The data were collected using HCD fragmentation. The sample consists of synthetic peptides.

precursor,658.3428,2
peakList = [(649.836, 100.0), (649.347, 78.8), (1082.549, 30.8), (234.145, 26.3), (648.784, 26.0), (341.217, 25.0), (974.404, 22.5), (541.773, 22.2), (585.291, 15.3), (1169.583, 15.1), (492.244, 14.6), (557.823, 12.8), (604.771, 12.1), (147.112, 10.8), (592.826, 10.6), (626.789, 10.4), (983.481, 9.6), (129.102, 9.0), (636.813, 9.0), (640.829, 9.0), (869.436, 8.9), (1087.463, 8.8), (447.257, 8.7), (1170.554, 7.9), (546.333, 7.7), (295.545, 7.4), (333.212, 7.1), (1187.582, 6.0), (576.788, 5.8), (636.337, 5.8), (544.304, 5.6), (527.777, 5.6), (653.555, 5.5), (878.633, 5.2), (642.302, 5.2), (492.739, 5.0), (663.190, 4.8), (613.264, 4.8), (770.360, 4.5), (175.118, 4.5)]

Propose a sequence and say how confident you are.
MPQREQVNVSK [99%]

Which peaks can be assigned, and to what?
y1 +K 147.112 | y2 +S 234.145 | y3 +V 333.212 | y4 +N 447.257 | y5 +V 546.333 | y9 2+ 544.304 | y10 2+ +P 592.826 | b5 642.302 | b6 +Q 770.360 | b7 +V 869.436 | b8 +N 983.481 | b8 2+ 492.244 | b9 +V 1082.549 | b9 2+ 541.773 | b10 +S 1169.583 | b10 2+ 585.291 | y1-H2O 129.102 | b10-NH3 2+ 576.788 | parent-H2O 2+ 649.347 | parent-NH3 2+ 649.836

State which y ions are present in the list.
y1, y2, y3, y4, y5, y9 and y10.

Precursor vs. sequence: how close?
Theoretical m/z 658.3430; mass error -0.3 ppm.